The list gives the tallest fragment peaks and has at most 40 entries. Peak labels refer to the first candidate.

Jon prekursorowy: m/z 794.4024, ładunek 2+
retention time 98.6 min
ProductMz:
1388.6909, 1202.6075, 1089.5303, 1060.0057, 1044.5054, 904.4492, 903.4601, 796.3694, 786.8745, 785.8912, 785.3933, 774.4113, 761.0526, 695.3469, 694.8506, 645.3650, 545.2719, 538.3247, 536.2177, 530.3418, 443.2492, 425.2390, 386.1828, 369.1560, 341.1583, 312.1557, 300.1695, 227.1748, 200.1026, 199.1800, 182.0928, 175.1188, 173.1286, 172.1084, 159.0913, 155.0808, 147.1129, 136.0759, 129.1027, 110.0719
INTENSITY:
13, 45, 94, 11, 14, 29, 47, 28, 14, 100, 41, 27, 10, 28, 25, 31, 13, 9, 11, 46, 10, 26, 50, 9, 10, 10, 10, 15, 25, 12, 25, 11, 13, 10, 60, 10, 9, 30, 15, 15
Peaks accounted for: 175.12: y1, 530.34: y4, 645.37: y5, 774.41: y6, 903.46: y7, 1089.53: y8, 545.27: y8²⁺, 1202.61: y9, 1388.69: y10, 694.85: y10²⁺, 200.10: b2, 386.18: b3, 182.09: b2-H2O, 369.16: b3-NH3, 796.37: b6-H2O, 172.11: a2, 785.39: p-H2O²⁺, 785.89: p-NH3²⁺, 300.17: internal WL, 159.09: imm W, 695.35: y10²⁺ M+1
Putative peptide: QAWLWEEDKNLR
Estimated probability: 99%
Formula: C72H106N20O21
Theoretical neutral mass: 1586.7841 Da
Precursor mass error: +3.8 ppm
From protein: Telomeric repeat-binding factor 1 (TERF1, P54274)
Location: 381-392
Protein's organism: Homo sapiens
Observed mass: 1586.790 Da

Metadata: Material from Homo sapiens was analysed. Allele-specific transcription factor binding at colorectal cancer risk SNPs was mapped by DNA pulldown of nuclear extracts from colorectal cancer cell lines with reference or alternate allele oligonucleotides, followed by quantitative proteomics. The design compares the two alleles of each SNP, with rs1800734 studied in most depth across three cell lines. Experimental condition: strain: LoVo. The protease here was trypsin. Fragmented by HCD.